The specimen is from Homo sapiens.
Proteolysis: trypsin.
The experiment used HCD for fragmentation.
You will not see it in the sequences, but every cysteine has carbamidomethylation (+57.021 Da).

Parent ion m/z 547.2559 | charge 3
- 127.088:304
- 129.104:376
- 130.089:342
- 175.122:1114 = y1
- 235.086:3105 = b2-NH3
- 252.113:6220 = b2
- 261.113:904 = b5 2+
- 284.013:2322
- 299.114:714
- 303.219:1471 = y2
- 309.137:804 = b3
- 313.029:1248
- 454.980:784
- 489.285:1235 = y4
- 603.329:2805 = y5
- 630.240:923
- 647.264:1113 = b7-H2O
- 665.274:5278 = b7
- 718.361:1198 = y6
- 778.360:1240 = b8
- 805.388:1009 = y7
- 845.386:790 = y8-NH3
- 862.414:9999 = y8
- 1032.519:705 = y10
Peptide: NHGPDSGIGSDNGEKR (confidence 99%)
Modified residues: none | Calculated monoisotopic mass: 1638.7346 Da | Explained intensity: 85% | Organism: Homo sapiens | Precursor neutral mass: 1638.746 Da